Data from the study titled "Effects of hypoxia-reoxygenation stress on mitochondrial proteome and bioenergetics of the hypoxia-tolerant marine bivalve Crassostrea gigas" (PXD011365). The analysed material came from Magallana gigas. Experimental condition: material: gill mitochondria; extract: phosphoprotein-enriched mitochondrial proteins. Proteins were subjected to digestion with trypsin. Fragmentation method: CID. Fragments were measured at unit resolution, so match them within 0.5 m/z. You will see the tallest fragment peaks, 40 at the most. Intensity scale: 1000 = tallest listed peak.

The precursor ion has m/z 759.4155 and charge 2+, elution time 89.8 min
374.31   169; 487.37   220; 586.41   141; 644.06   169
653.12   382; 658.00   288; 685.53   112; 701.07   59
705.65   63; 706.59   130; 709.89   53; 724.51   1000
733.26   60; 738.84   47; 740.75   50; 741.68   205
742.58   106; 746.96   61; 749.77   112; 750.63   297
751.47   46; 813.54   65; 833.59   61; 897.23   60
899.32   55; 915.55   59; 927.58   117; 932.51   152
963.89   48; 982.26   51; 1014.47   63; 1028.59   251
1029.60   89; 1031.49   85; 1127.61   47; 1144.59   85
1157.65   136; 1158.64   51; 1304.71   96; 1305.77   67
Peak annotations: 653.12: y12(2+), 750.63: prec-18(2+), 1028.59: y10, 487.37: y5, 374.31: y4, 644.06: y12-18(2+), 932.51: b8, 586.41: y6, 1157.65: y11, 927.58: y9, 685.53: y7, 1304.71: y12, 1029.60: y10 13C, 1144.59: b10, 1031.49: b9, 1305.77: y12 13C, 813.54: y8, 1014.47: b9-17, 833.59: b7, 701.07: y13-18(2+), 915.55: b8-17, 709.89: y13(2+), 1158.64: y11 13C, 1127.61: b10-17
Putative peptide: VNFETNQVVLGGIK
Estimated probability: 0.90
Calculated monoisotopic mass: 1516.8249 Da
Precursor error: -5.6 ppm
Intensity explained: 56%
Bond coverage: 10 of 13
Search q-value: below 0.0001